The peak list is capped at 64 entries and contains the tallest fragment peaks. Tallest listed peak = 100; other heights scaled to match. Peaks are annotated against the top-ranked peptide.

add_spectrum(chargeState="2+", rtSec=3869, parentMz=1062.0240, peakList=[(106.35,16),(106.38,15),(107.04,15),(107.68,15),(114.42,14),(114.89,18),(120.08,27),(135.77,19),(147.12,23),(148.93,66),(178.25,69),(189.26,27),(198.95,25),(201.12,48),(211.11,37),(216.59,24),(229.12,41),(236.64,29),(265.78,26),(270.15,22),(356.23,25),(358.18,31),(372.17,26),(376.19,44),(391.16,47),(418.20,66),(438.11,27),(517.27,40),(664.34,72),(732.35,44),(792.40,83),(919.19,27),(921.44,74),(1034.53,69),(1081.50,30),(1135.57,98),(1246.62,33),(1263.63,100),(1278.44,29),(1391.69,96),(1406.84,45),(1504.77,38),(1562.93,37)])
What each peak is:
- imm(F), 120.08
- a2, 201.12
- b2-H2O, 211.11
- b2, 229.12
- b3-H2O, 358.18
- b3, 376.19
- FEN internal, 391.16
- y3, 418.20
- y4, 517.27
- y5, 664.34
- b6, 732.35
- y6, 792.40
- y7, 921.44
- y8, 1034.53
- y9, 1135.57
- y10, 1263.63
- y11, 1391.69
- y12, 1504.77
Ranked matches:
1. (+42.01)-SVFENLQQTLEQFVNER (fairly confident, 85%)
Molecular formula: C93H143N25O32 | Calculated monoisotopic mass: 2122.0331 Da | Error: +0.2 ppm | Measured neutral mass: 2122.033 Da | Residues whose order the peaks leave open: S1-V2, E4-N5, N15-R17

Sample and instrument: Sample from Prevotella intermedia ATCC 25611 = DSM 20706. The digest was prepared with trypsin. The experiment used Orbitrap Fusion Lumos as its mass spectrometer.